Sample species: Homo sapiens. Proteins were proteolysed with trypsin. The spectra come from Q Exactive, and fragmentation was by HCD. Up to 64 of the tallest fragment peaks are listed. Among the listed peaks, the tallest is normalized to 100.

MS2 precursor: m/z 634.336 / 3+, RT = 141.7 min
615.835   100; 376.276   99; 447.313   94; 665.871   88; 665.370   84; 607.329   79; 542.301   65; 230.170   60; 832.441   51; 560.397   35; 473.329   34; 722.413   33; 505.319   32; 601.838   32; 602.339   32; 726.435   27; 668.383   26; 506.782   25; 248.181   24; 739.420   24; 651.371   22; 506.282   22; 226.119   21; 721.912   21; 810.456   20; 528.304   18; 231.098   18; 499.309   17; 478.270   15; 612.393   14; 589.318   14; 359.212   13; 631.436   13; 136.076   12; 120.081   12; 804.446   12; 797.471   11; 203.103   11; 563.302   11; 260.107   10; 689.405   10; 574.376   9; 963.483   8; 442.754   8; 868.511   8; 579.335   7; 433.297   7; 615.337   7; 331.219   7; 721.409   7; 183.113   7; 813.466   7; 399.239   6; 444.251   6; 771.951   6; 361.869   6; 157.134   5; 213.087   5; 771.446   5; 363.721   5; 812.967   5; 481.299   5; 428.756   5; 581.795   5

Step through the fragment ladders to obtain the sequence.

The precursor m/z of 634.336 at charge 3+ translates to a neutral mass of 1899.986 Da.

y series read C-terminus first; origin at water plus a proton (19.018):
y1 376.276: +357.258 = K(+229.16)
y2 505.319: +129.043 = tentatively E
y3 668.383: +163.064 = Y
y4 739.420: +71.037 = A
y5 810.456: +71.036 = A
Remainder from the last y ion to MH+: 1090.54 = a gap of unknown composition

b series, N-terminal residue first, counted from a proton (1.007):
b1 359.212: +358.205 = E with the terminal +229.16
b2 506.282: +147.070 = F
b3 607.329: +101.047 = T
b5 832.441: +225.112 = perhaps P + Q (order unknown)
b6 963.483: +131.042 = M

Joining the ladders at b 963.483 and y 810.456: 128.06 = Q

These singly charged ions give only part of the sequence: (tmt)-EFT<225.112>MQAAY<129.043>K(tmt).

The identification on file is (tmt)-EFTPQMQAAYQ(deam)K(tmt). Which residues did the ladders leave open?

PQ weighs 225.111, for the gap of 225.112.
Q(deam) weighs 129.043, for the gap of 129.043.
The whole peptide comes to 1899.981 Da, against 1899.986 measured.

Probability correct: 99%
Annotation: 376.276 (y1), 505.319 (y2), 668.383 (y3), 739.420 (y4), 810.456 (y5), 359.212 (b1), 506.282 (b2), 607.329 (b3), 832.441 (b5), 963.483 (b6), 721.409 (y4-18), 589.318 (b3-18), 331.219 (a1), 579.335 (a3), 804.446 (a5), 120.081 (imm F), 136.076 (imm Y), 230.170 (cleaved tag)